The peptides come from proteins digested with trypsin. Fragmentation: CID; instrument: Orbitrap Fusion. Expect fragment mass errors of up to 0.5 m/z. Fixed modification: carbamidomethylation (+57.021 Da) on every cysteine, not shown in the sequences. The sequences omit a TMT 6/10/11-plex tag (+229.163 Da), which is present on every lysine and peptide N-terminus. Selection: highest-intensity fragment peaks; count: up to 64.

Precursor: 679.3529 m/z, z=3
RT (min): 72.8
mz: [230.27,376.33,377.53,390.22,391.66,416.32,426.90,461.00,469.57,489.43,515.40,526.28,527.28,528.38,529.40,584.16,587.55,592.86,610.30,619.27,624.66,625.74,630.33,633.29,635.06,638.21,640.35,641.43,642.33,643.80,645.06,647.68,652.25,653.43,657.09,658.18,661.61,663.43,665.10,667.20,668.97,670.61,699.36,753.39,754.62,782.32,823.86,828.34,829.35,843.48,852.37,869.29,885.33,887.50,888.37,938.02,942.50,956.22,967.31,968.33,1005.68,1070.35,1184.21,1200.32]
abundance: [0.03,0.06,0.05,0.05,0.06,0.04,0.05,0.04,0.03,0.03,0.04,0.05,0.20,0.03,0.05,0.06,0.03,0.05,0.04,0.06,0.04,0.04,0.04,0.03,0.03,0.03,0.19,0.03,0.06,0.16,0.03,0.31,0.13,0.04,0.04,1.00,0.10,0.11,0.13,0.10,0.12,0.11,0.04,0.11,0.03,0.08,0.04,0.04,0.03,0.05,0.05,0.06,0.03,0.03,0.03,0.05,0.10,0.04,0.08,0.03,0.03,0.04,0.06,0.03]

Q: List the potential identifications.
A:
  M[Oxidation]QNYSSIDVLLHQSR, probability 0.99

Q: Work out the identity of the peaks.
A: 527.28 (y4), 640.35 (y5), 753.39 (y6), 782.32 (b4), 869.29 (b5), 619.27 (b3), 642.33 (b9++), 390.22 (y3), 426.90 (y7++), 592.86 (b8++), 823.86 (b12++), 528.38 (y4 iso1), 641.43 (y5 iso1)

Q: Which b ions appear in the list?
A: b3, b4, b5, b8, b9 and b12.

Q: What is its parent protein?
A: DNA-dependent protein kinase catalytic subunit (PRKDC, P78527), residues 3111 to 3125.

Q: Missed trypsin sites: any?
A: None were missed.